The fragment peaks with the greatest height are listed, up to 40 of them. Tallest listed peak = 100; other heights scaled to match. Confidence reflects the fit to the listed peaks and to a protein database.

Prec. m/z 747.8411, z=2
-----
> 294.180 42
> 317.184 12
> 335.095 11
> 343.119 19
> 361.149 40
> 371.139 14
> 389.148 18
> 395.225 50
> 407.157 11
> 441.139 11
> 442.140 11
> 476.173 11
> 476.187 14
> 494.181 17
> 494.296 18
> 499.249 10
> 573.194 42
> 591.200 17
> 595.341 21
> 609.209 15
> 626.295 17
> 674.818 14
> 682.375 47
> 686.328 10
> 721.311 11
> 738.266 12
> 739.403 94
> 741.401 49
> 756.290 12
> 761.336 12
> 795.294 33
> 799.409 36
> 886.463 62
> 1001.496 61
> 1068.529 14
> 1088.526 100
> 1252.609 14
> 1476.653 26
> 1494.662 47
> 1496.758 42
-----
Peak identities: 1088.526 -> y10, 739.403 -> y7, 886.463 -> y8, 1001.496 -> y9, 395.225 -> y3, 682.375 -> y6, 1494.662 -> prec, 294.180 -> y2, 795.294 -> b7-H2O, 595.341 -> y5, 494.296 -> y4, 389.148 -> b3-H2O, 591.200 -> b5-H2O, 626.295 -> y11(2+), 494.181 -> b4, 609.209 -> b5, 674.818 -> y12-NH3(2+), 756.290 -> b6, 738.266 -> b6-H2O, 407.157 -> b3, 476.173 -> b4-H2O
Match: ENYSDFGSTVTFK (almost certain, 99%)
Modified residues: none | Formula: C67H95N15O24 | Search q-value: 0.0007 | Measured neutral mass: 1493.668 Da | Specificity: one end was not made by the enzyme

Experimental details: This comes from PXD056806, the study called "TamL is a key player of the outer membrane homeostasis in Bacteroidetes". Sample origin: Flavobacterium johnsoniae. Recorded for this sample: medium: CYE medium. Cleavage enzyme: trypsin. MS used: timsTOF Pro.